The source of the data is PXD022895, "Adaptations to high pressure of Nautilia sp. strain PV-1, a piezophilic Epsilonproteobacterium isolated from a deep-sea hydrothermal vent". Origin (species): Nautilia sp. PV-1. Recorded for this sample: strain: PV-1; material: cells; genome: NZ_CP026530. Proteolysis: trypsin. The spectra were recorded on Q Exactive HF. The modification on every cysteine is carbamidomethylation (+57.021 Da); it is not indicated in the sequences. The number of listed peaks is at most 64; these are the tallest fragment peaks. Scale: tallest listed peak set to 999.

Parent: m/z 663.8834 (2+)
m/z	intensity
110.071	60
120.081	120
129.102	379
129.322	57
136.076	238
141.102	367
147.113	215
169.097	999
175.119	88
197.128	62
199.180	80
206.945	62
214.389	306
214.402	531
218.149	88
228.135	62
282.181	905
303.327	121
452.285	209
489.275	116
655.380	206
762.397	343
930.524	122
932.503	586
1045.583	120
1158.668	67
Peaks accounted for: 147.11 -> y1, 218.15 -> y2, 762.40 -> y7, 932.50 -> y9, 1045.58 -> y10, 1158.67 -> y11, 169.10 -> b2, 282.18 -> b3, 452.29 -> b5, 129.10 -> y1-H2O, 141.10 -> a2
Top candidate: [Delta:H(2)C(2)]-AALLGISTDQIAK - 85%; other - 15%
Mods: an acetaldehyde adduct on the N-terminus | Precursor error: -2.4 ppm | Backbone bonds with an ion: 7 of 12 | Neutral mass: 1325.752 Da | Stretches of unproven order: A1-A2, S7-I11